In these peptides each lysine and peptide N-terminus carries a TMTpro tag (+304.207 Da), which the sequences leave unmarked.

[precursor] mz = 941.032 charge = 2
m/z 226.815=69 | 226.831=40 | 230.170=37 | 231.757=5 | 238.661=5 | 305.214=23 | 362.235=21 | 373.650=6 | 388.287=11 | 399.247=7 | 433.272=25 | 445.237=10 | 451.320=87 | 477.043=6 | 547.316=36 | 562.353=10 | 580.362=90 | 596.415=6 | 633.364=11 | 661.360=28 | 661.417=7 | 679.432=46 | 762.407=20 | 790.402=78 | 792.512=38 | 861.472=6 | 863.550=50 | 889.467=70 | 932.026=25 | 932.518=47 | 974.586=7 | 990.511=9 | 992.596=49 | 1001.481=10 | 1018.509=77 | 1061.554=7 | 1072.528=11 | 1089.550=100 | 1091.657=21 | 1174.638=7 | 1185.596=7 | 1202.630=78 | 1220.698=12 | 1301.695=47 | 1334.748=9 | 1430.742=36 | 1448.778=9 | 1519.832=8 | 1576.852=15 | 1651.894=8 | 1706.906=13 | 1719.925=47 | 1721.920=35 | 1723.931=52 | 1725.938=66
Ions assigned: 1089.550 -> b8+, 580.362 -> y2+, 451.320 -> y1+, 1202.630 -> b9+, 790.402 -> b5+, 1018.509 -> b7+, 889.467 -> b6+, 863.550 -> y5+, 992.596 -> y6+, 1301.695 -> b10+, 932.518 -> parent-NH3++, 679.432 -> y3+, 792.512 -> y4+, 1430.742 -> b11+, 547.316 -> b3+, 661.360 -> b4+, 433.272 -> b2+, 932.026 -> parent-H2O++, 305.214 -> intact tag, 1091.657 -> y7+, 362.235 -> b1+, 762.407 -> a5+, 1220.698 -> y8+, 1072.528 -> b8-NH3+, 633.364 -> a4+, 1001.481 -> b7-NH3+, 562.353 -> y2-H2O+, 990.511 -> a7+, 1334.748 -> y9+, 1448.778 -> y10+, 1519.832 -> y11+, 1185.596 -> b9-NH3+, 1061.554 -> a8+, 661.417 -> y3-H2O+, 1174.638 -> a9+, 974.586 -> y6-H2O+, 861.472 -> a6+
Putative IDs:
1) GANNEVEALVEK - 0.99
Mods: only the fixed ones
Formula: C69[13C]14H139N17[15N]4O27
Intensity explained: 74%
Bond coverage: 11 of 11
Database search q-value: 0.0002
Taxon: Bdellovibrio bacteriovorus
Measured neutral mass: 1880.049 Da

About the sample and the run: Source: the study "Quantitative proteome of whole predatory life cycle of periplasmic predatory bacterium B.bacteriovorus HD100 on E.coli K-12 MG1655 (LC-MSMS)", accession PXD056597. The analysed material came from Bdellovibrio bacteriovorus HD100. Sample conditions: strain: HD100 and K-12 MG1655; material: cell pellet; genotype: wild type; medium: Ca/HEPES buffer. The proteins underwent trypsin digestion. These spectra were measured on Orbitrap Fusion Lumos.